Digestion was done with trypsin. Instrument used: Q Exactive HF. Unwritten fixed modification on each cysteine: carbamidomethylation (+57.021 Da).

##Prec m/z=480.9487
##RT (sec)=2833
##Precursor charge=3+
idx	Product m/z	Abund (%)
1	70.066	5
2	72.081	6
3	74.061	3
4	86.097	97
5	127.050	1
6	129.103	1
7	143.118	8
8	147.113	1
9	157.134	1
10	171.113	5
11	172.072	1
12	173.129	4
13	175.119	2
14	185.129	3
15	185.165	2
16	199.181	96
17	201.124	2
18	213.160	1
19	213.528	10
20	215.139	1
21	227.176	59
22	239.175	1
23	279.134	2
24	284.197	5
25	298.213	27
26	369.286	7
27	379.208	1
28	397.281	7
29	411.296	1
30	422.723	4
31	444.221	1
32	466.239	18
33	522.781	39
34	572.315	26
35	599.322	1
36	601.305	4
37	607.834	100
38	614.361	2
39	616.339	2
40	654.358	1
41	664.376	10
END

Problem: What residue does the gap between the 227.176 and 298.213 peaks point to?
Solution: A residue mass of 71.037, that of alanine (A), matches the observed gap of 71.037.

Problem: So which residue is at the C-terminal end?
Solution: Arginine, R.

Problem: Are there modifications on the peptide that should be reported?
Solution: No, none to report.

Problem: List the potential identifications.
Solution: LLAVISSRPGQSGR
Certainty: confident

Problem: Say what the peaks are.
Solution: y12++ at 607.834 | Imm-L/I at 86.097 | a2 at 199.181 | b2 at 227.176 | y10++ at 522.781 | b3 at 298.213 | y11++ at 572.315 | y9++ at 466.239 | y13++ at 664.376 | internal AV-CO at 143.118 | a4 at 369.286 | b4 at 397.281 | Imm-V at 72.081 | internal AV at 171.113 | internal LAV at 284.197 | Imm-P at 70.066 | y6 at 601.305 | y8++ at 422.723 | internal IS-CO at 173.129 | internal LA at 185.129 | internal IS at 201.124 | y1 at 175.119 | internal VI-CO at 185.165 | y12-NH3++ at 599.322 | internal VI at 213.160 | internal LA-CO at 157.134 | y7++ at 379.208

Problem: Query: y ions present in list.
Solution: y1, y6, y7, y8, y9, y10, y11, y12 and y13.